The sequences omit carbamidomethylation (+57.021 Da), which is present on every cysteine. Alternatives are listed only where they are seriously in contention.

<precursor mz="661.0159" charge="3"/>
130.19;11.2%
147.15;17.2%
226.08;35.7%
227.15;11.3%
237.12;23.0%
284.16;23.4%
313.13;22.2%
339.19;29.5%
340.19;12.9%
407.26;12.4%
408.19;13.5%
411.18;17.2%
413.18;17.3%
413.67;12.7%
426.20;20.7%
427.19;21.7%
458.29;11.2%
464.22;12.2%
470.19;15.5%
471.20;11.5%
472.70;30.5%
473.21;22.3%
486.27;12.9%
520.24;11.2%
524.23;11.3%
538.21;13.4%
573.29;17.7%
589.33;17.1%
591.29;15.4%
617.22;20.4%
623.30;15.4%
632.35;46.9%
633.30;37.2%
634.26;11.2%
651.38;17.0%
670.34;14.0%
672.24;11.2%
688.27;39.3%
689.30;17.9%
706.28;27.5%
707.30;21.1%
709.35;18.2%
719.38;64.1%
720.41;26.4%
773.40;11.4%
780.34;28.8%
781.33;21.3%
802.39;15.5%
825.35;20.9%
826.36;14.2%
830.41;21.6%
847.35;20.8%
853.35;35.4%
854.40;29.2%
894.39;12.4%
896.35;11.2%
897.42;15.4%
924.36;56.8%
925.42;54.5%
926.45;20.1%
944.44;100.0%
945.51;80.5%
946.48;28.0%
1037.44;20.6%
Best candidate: VHPGEWFALPQSPQLFK
Match confidence: 99%
PTMs: none; Precursor mass error: +0.1 ppm; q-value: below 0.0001; Taxon: Trichodesmium erythraeum; Observed mass: 1980.026 Da; Stretches of unproven order: V1-H2, P3-E5, P13-Q14, L15-F16
Peak identities:
130.19;11.2% [?]
147.15;17.2% [y1]
226.08;35.7% [?]
227.15;11.3% [?]
237.12;23.0% [b2]
284.16;23.4% [?]
313.13;22.2% [?]
339.19;29.5% [?]
340.19;12.9% [?]
407.26;12.4% [y3]
408.19;13.5% [?]
411.18;17.2% [?]
413.18;17.3% [?]
413.67;12.7% [?]
426.20;20.7% [?]
427.19;21.7% [b7²⁺]
458.29;11.2% [?]
464.22;12.2% [?]
470.19;15.5% [?]
471.20;11.5% [?]
472.70;30.5% [y8²⁺]
473.21;22.3% [?]
486.27;12.9% [?]
520.24;11.2% [b5]
524.23;11.3% [?]
538.21;13.4% [?]
573.29;17.7% [?]
589.33;17.1% [?]
591.29;15.4% [?]
617.22;20.4% [?]
623.30;15.4% [?]
632.35;46.9% [y5]
633.30;37.2% [?]
634.26;11.2% [?]
651.38;17.0% [?]
670.34;14.0% [?]
672.24;11.2% [?]
688.27;39.3% [b6-H2O]
689.30;17.9% [b6-H2O+i]
706.28;27.5% [b6]
707.30;21.1% [?]
709.35;18.2% [?]
719.38;64.1% [y6]
720.41;26.4% [y6+i]
773.40;11.4% [?]
780.34;28.8% [?]
781.33;21.3% [?]
802.39;15.5% [?]
825.35;20.9% [a7]
826.36;14.2% [?]
830.41;21.6% [y7-NH3]
847.35;20.8% [y7]
853.35;35.4% [b7]
854.40;29.2% [?]
894.39;12.4% [?]
896.35;11.2% [?]
897.42;15.4% [?]
924.36;56.8% [b8]
925.42;54.5% [?]
926.45;20.1% [?]
944.44;100.0% [y8]
945.51;80.5% [?]
946.48;28.0% [?]
1037.44;20.6% [b9]

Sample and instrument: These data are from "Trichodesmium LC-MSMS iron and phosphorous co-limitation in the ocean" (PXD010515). Sample organism: Trichodesmium erythraeum IMS101. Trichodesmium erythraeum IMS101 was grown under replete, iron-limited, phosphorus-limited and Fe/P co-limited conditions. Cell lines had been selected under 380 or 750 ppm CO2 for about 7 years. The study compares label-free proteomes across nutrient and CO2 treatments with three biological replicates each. Recorded for this sample: strain: IMS101. Digest: trypsin. Instrument | Orbitrap Fusion. Fragment tolerance: 0.5 m/z.